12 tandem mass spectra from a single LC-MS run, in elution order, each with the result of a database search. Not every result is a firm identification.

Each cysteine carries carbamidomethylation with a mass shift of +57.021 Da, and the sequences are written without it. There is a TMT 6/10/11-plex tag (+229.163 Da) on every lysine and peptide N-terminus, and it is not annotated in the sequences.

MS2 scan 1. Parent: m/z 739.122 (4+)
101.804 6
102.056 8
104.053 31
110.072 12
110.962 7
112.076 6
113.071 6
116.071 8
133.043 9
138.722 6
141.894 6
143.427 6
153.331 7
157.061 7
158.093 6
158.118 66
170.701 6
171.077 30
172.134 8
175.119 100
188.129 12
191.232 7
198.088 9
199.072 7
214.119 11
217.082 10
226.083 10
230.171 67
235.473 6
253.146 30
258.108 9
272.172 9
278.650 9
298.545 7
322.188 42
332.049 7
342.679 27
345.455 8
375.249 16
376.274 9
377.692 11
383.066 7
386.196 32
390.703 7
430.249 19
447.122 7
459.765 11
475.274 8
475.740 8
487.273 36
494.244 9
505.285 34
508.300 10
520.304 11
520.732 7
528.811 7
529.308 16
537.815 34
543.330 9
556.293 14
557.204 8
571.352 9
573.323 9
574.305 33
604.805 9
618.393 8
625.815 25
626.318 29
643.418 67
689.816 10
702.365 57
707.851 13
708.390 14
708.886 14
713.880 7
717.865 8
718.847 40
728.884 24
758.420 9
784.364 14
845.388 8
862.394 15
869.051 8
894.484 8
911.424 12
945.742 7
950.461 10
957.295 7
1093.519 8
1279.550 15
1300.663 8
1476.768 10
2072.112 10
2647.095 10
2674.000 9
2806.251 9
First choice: AEGSQCSSENVVPSTDKPN[+0.9840]SSRR at M+2 (prob. 85%)
Peaks accounted for:
ion	m/z
y1	175.119
y4	505.285
y4++	253.146
y7++	537.815
b2	430.249
b3	487.273
b4	574.305
b5	702.365
b6	862.394
b10	1279.550
y1-NH3	158.093
y7-H2O++	528.811
y7-NH3++	529.308
y11-H2O++	728.884
b4-H2O	556.293
imm(E)	102.056
imm(C(cam))	133.043
intact tag	230.171

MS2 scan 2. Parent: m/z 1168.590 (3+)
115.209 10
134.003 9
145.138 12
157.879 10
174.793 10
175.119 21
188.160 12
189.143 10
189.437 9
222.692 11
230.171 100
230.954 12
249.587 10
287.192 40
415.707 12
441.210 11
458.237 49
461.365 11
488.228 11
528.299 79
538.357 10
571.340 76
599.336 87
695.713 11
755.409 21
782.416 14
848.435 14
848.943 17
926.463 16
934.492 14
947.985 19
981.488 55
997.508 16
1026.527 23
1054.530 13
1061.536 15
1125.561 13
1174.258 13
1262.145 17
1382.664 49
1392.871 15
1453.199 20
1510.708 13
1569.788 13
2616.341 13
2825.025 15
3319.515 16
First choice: GPSGAP[+15.9949]GPDGNKGEAGAVGAP[+15.9949]GSAGASGPGGLPGER (prob. 35%)
Peaks accounted for:
ion	m/z
y1	175.119
y4	458.237
y8	782.416
y10	926.463
y11	997.508
y12	1054.530
y13	1125.561
y16	1382.664
y18	1510.708
y27++	1262.145
y31++	1453.199
b1	287.192
b4	528.299
b5	599.336
b9	981.488
b12++	755.409
b14++	848.435
b17++	947.985
b20++	1061.536
y4-NH3	441.210
a5	571.340
intact tag	230.171
b14++ isotope	848.943

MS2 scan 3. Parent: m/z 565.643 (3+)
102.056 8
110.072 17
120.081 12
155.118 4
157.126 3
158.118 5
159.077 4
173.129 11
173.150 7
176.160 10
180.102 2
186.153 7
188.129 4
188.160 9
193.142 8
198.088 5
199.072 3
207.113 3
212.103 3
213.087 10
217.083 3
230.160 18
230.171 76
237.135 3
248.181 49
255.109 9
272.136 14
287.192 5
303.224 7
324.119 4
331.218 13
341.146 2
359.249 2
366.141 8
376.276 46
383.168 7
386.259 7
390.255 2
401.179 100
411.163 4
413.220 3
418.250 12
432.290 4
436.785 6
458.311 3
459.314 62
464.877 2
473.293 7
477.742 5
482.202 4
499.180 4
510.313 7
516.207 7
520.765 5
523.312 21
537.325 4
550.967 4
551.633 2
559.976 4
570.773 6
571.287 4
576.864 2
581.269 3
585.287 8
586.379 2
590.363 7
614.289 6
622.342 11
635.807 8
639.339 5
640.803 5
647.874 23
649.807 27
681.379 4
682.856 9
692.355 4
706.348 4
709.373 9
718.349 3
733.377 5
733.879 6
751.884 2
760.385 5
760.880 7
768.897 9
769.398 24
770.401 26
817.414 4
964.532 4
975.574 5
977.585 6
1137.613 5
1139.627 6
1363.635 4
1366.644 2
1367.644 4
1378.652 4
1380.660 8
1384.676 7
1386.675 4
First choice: TSFGSLKDED[-18.0106]R (prob. 85%)
Peaks accounted for:
ion	m/z
y2	272.136
y3	401.179
y4	516.207
y9++	639.339
y10++	682.856
b1	331.218
b2	418.250
b4	622.342
b5	709.373
b7++	590.363
b8++	647.874
y2-NH3	255.109
y3-H2O	383.168
y4-NH3	499.180
a1	303.224
a2	390.255
a3	537.325
a5	681.379
int(LKD)	586.379
imm(E)	102.056
imm(F)	120.081
intact tag	230.171

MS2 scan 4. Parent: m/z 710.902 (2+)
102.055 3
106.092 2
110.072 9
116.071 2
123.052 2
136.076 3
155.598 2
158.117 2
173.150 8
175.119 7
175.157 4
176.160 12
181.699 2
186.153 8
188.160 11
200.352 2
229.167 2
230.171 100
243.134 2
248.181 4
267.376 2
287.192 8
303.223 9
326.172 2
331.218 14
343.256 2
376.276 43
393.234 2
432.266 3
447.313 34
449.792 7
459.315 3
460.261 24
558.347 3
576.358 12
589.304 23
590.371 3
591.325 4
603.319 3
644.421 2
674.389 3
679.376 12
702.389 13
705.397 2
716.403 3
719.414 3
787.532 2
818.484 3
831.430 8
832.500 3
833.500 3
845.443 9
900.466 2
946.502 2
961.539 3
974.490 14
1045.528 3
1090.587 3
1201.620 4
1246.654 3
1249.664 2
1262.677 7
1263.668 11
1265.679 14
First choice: TEELE[+14.0157]EAK (prob. 80%); or TEE[+14.0157]LEEAK (prob. 5%)
The peaks do not settle the modification site.
Peaks accounted for for the leading candidate:
ion	m/z
y1	376.276
y2	447.313
y3	576.358
y4	719.414
y5	832.500
y6	961.539
y7	1090.587
b1	331.218
b2	460.261
b3	589.304
b4	702.389
b5	845.443
b6	974.490
b7	1045.528
y3-H2O	558.347
a1	303.223
a2	432.266
a4	674.389
int(EL)	243.134
imm(E)	102.055
intact tag	230.171

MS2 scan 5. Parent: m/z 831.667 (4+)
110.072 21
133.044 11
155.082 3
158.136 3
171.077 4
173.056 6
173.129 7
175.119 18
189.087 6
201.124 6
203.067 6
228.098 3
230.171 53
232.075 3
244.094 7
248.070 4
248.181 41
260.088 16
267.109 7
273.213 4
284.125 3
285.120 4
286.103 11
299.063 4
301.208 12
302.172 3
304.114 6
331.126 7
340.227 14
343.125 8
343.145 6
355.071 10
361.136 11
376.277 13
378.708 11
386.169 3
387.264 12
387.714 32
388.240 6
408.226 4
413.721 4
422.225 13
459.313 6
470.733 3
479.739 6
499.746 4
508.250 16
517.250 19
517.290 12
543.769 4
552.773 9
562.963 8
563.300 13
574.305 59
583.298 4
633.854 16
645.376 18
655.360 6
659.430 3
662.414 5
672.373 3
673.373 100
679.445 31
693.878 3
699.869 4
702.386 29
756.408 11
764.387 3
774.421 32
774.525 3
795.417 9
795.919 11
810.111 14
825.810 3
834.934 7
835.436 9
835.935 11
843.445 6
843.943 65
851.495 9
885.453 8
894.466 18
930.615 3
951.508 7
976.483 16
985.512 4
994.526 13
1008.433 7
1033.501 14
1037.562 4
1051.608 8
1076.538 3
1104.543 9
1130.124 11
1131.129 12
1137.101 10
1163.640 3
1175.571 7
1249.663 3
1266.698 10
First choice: ASEGVTSDGAACSLTPGEHSQSLGDFKR at M+1 (prob. 99%)
Peaks accounted for:
ion	m/z
y1	175.119
y3	679.445
y3++	340.227
y5	851.495
y7	1051.608
y9	1266.698
y9++	633.854
y10++	702.386
y12++	795.417
y13++	843.943
y13+++	562.963
y14++	894.466
y16++	994.526
b1	301.208
b2	388.240
b4	574.305
b5	673.373
b6	774.421
b8	976.483
b9	1033.501
b10	1104.543
b11	1175.571
y3-NH3	662.414
y10-NH3++	693.878
y13-H2O++	834.934
y13-NH3++	835.436
y16-H2O++	985.512
b5-H2O	655.360
b6-H2O	756.408
b7-H2O	843.445
a1	273.213
a5	645.376
a10	1076.538
int(PG)	155.082
int(TS-H2O)	171.077
int(DG)	173.056
int(VT-CO)	173.129
int(TS)	189.087
int(VT)	201.124
int(SD)	203.067
int(AC)	232.075
int(DGA)	244.094
int(CS)	248.070
int(SDG)	260.088
int(EH)	267.109
int(PGE)	284.125
int(TSD-H2O)	286.103
int(SLT)	302.172
int(TSD)	304.114
int(SDGA)	331.126
int(TSDG)	361.136
imm(H)	110.072
imm(C(cam))	133.044
intact tag	230.171
y13+++ isotope	563.300
y12++ isotope	795.919
y13-NH3++ isotope	835.935

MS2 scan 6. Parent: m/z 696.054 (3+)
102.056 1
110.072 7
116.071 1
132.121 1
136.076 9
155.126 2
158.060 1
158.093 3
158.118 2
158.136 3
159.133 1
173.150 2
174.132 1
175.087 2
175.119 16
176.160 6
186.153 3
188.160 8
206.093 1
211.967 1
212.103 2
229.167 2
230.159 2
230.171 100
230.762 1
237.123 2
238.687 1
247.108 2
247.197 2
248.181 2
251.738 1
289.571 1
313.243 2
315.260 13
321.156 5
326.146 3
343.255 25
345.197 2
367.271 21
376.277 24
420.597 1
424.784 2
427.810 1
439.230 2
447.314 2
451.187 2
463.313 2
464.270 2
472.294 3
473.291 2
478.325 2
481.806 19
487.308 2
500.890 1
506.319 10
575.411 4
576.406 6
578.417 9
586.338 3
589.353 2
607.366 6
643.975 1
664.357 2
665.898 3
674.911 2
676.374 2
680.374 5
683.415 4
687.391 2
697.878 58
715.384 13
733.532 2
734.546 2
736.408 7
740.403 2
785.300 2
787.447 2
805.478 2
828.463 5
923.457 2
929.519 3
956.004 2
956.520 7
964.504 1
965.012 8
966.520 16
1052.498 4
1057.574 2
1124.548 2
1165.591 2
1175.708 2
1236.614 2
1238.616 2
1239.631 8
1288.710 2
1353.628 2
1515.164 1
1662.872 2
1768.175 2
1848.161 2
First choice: LYTEAW[+15.9949]DNDKK (prob. 70%)
Peaks accounted for:
ion	m/z
y1	376.277
y2	733.532
y2++	367.271
y3++	424.784
y4++	481.806
y8++	740.403
b1	343.255
b2	506.319
b3	607.366
b4	736.408
b7	1124.548
b9	1353.628
y4-NH3++	473.291
b3-H2O	589.353
a1	315.260
a2	478.325
imm(E)	102.056
imm(Y)	136.076
intact tag	230.171

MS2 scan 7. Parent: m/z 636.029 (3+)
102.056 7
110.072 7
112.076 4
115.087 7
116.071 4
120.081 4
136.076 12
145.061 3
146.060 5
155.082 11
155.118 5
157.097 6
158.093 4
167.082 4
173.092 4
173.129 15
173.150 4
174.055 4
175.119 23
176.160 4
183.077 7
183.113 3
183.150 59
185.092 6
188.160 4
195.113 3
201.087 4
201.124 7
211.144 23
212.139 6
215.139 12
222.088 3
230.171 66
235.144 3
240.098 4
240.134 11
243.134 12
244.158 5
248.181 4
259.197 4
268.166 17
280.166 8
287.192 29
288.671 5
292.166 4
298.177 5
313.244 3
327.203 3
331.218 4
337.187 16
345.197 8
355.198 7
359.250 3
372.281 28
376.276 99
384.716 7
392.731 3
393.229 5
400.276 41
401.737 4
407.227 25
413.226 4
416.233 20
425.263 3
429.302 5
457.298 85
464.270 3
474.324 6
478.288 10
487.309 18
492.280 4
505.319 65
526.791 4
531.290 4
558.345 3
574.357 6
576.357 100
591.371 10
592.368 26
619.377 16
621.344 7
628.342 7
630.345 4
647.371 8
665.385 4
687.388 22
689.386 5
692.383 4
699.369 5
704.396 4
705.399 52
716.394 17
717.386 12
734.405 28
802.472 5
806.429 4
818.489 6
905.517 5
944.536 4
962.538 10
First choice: GIGW[+3.9949]SPLGSLEAEK (prob. 90%)
Peaks accounted for:
ion	m/z
y1	376.276
y2	505.319
y3	576.357
y4	705.399
y5	818.489
y6	905.517
y7	962.538
b1	287.192
b2	400.276
b3	457.298
b4	647.371
b5	734.405
b7	944.536
y1-NH3	359.250
y2-H2O	487.309
y2-H2O++	244.158
y3-H2O	558.345
y3-NH3++	280.166
y4-H2O	687.388
b5-H2O	716.394
a1	259.197
a2	372.281
a3	429.302
a4	619.377
int(GS)	145.061
int(SP-CO)	157.097
int(SP-H2O)	167.082
int(EA-CO)	173.092
int(SL-CO)	173.129
int(EA-H2O)	183.077
int(SL-H2O)	183.113
int(PL-CO)	183.150
int(SP)	185.092
int(EA)	201.087
int(SL)	201.124
int(PL)	211.144
int(LE-CO)	215.139
int(LE)	243.134
int(PLG)	268.166
int(SPL)	298.177
int(SPLG)	355.198
imm(E)	102.056
intact tag	230.171

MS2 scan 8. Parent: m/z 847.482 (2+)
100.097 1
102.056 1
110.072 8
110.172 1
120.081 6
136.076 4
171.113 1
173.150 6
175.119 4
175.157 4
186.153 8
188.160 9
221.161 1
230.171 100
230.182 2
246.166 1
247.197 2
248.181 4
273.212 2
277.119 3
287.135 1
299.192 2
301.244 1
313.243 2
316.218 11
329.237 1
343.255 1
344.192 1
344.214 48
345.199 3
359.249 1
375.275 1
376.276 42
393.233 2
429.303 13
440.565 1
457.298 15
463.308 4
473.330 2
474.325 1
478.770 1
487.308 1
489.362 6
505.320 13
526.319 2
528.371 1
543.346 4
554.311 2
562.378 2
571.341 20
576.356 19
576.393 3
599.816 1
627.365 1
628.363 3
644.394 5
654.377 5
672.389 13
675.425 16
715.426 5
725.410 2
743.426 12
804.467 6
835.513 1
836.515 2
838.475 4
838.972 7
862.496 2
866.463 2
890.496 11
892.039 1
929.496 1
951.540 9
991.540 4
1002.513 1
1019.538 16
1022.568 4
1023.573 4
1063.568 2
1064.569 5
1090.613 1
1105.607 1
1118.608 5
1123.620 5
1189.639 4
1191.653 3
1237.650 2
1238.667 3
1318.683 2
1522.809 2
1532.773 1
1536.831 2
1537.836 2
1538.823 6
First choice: NLNTAFEVAEK (prob. 99%)
Peaks accounted for:
ion	m/z
y1	376.276
y2	505.320
y3	576.356
y4	675.425
y5	804.467
y6	951.540
y7	1022.568
y8	1123.620
b1	344.214
b2	457.298
b3	571.341
b4	672.389
b5	743.426
b6	890.496
b7	1019.538
b8	1118.608
b9	1189.639
b10	1318.683
y1-NH3	359.249
y2-H2O	487.308
y8-H2O	1105.607
b3-NH3	554.311
b4-H2O	654.377
b5-H2O	725.410
b7-NH3	1002.513
a1	316.218
a2	429.303
a3	543.346
a4	644.394
a5	715.426
a6	862.496
a7	991.540
a8	1090.613
precursor-H2O++	838.475
precursor-NH3++	838.972
int(VA)	171.113
int(FE)	277.119
int(NTA)	287.135
imm(E)	102.056
imm(F)	120.081
intact tag	230.171
y7 isotope	1023.573

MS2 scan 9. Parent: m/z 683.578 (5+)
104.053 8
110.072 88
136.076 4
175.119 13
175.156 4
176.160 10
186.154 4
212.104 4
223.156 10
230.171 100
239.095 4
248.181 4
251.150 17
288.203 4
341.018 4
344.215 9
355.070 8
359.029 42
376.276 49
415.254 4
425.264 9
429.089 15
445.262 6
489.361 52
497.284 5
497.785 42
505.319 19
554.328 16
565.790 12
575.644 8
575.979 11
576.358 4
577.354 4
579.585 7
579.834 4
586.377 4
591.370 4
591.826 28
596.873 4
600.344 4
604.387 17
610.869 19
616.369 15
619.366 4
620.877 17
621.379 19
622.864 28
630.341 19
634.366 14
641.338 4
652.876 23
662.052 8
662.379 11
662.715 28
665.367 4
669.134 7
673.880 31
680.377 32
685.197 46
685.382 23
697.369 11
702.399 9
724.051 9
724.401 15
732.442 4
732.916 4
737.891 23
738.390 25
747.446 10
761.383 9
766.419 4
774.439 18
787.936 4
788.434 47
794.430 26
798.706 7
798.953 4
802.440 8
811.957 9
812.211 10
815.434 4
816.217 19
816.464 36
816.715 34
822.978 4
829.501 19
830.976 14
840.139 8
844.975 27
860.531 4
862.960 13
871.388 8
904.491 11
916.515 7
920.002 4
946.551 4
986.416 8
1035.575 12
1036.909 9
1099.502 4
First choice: NTQGMLKDTQLHLDDALRGQDDLK at M+1 (prob. 99%)
Peaks accounted for:
ion	m/z
y1	376.276
y2	489.361
y3	604.387
y6	904.491
y9++	622.864
y10++	680.377
y11++	737.891
y12++	794.430
y13++	862.960
y13+++	575.644
b1	344.215
b2	445.262
b4	630.341
b5	761.383
b7++	616.369
b8++	673.880
b9++	724.401
b10++	788.434
b11++	844.975
b14+++	685.382
y3-H2O	586.377
b8-NH3++	665.367
int(KDTQ)	702.399
imm(M)	104.053
imm(H)	110.072
intact tag	230.171
y13+++ isotope	575.979
y11++ isotope	738.390

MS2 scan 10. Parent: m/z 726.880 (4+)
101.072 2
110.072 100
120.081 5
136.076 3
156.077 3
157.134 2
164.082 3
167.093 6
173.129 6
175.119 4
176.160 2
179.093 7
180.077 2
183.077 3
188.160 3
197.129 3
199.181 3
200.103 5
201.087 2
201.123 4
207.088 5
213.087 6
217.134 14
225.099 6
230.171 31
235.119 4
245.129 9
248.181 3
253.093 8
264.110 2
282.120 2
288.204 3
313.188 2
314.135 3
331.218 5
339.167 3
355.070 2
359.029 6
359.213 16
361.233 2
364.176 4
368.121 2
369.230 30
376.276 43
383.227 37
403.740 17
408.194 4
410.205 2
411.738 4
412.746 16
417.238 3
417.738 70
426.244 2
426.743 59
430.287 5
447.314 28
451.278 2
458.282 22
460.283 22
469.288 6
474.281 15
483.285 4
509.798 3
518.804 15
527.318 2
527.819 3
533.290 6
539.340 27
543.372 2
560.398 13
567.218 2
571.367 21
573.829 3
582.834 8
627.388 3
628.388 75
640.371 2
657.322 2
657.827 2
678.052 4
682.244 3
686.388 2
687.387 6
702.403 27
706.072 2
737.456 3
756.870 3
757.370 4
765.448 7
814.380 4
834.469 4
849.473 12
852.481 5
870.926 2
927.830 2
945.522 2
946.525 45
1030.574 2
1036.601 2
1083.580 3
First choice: EVLGHSIAQLNAEN[+0.9840]DHPFYYK (prob. 70%); or EVLGHSIAQLN[+0.9840]AENDHPFYYK (prob. 25%)
The peaks do not settle the modification site.
Peaks accounted for for the leading candidate:
ion	m/z
y1	376.276
y2	539.340
y3	702.403
y4	849.473
y5	946.525
y6	1083.580
y8++	657.322
y10++	757.370
y11++	814.380
y12++	870.926
b1	359.213
b2	458.282
b3	571.367
b4	628.388
b5	765.448
b5++	383.227
b6	852.481
b6++	426.743
b7++	483.285
b8	1036.601
b8++	518.804
b9++	582.834
b6-H2O	834.469
b6-H2O++	417.738
b7-H2O++	474.281
b8-H2O++	509.798
b9-H2O++	573.829
b11-H2O++	687.387
a1	331.218
a2	430.287
a3	543.372
a5	737.456
int(SI-CO)	173.129
int(AE-H2O)	183.077
int(AQ)	200.103
int(AE)	201.087
int(SI)	201.123
int(HS-H2O)	207.088
int(PF-CO)	217.134
int(HS)	225.099
int(HP)	235.119
int(PF)	245.129
int(DH)	253.093
int(GHS-H2O)	264.110
int(GHS)	282.120
int(IAQ)	313.188
int(N[+0.9840]DH)	368.121
int(PFY)	408.194
imm(Q)	101.072
imm(H)	110.072
imm(F)	120.081
imm(Y)	136.076
intact tag	230.171
y8++ isotope	657.827

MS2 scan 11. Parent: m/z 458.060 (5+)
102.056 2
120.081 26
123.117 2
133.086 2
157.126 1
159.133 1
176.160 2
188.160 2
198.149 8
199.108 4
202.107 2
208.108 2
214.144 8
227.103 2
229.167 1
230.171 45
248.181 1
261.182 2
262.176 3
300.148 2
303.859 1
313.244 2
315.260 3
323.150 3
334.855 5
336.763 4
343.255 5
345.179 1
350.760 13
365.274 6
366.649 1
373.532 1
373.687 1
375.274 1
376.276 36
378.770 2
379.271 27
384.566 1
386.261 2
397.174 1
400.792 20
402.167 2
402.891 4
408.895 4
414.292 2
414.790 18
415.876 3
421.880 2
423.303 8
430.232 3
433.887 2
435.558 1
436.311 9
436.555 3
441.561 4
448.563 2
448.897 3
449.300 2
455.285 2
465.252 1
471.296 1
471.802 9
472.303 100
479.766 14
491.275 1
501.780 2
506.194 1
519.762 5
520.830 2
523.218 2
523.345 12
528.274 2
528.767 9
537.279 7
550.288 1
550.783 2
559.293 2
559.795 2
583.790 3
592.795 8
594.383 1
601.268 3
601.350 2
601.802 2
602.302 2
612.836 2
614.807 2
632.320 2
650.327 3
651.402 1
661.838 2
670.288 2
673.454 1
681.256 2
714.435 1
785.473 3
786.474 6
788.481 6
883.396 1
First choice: LKGADPEDVITGAFK with a calcium ion in place of two protons (+37.947 Da); the site is not settled (prob. 90%)
Peaks accounted for:
ion	m/z
y1	376.276
y2	523.345
y2++	262.176
y3	594.383
y4	651.402
b1	343.255
b2++	350.760
b3++	379.271
b4++	414.790
b5++	472.303
b6++	520.830
b8++	661.838
y9-H2O++	614.807
a1	315.260
int(KGAD)	601.350
imm(F)	120.081
intact tag	230.171

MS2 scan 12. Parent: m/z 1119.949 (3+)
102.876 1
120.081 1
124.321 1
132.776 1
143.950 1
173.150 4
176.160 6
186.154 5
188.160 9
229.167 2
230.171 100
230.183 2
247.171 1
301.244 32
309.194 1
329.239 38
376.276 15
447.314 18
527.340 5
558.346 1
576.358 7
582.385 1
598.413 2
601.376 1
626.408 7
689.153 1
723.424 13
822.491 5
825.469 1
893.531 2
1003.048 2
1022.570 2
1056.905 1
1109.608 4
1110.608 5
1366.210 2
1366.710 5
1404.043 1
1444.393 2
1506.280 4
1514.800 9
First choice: VPTVPPRPGSSLSGSIENLESEAVFEAK at M+2 (prob. 90%)
Peaks accounted for:
ion	m/z
y1	376.276
y2	447.314
y3	576.358
y4	723.424
y5	822.491
y6	893.531
y7	1022.570
y8	1109.608
b1	329.239
b3	527.340
b4	626.408
b18++	1003.048
y3-H2O	558.346
a1	301.244
a4	598.413
imm(F)	120.081
intact tag	230.171
y8 isotope	1110.608

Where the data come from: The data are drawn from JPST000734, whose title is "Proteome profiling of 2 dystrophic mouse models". Source organism: Mus musculus. Sample details: strain: C57BL/6 background; material: tibialis anterior muscle; health: mixed: healthy and Duchenne muscular dystrophy models; time: 80 weeks of age; multiplexed genotypes: wild type, mdx, mdx52 (3 mice each); fraction: IEF fraction 60. Proteins were proteolysed with trypsin. Spectra were recorded on Q Exactive using HCD fragmentation.